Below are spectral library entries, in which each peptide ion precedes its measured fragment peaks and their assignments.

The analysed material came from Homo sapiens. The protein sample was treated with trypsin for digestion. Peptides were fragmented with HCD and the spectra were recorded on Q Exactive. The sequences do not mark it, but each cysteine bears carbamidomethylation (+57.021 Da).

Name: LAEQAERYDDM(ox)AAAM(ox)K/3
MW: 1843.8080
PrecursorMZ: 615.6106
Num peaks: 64
185.129 60 b2
201.087 12
202.082 46
230.150 10 y2-CH4SO
240.098 15
258.108 7
294.148 19 y2
301.151 14
301.187 7 y3-CH4SO
314.171 11 b3
329.146 6 internal AEQ
363.198 7
365.185 18 y3
372.225 7 y4-CH4SO
436.222 15 y4
443.265 6 y5-CH4SO
491.257 8
507.260 16 y5
527.233 8
562.296 37
570.260 7 y10-CH4SO²⁺
590.296 11 y6-CH4SO
596.277 5
602.261 8 y10²⁺
617.332 6
634.784 11 y11-CH4SO²⁺
635.282 16 y11-CH4SO²⁺+i
638.302 11
654.298 12 y6
661.367 22
666.783 19 y11²⁺
670.301 38 y12-CH4SO²⁺
693.811 7
702.303 52 y12²⁺
705.320 8 y7-CH4SO
725.324 7
725.818 14
732.401 24
734.331 34 y13-CH4SO²⁺
750.311 6
757.820 16 y13-NH3²⁺
766.330 31 y13²⁺
766.841 43
769.321 9 y7
781.839 5
789.848 18
798.852 74 y14-CH4SO²⁺
802.370 16
821.848 13 y14-H2O²⁺
825.867 6
830.851 63 y14²⁺
834.371 58 y15-CH4SO²⁺
847.428 35
857.860 6 y15-NH3²⁺
866.369 52 y15²⁺
934.459 100
987.548 9
989.384 6
1007.406 10
1033.528 21
1078.446 8
1296.523 5
1303.550 6
1367.561 7
ID confidence: almost certain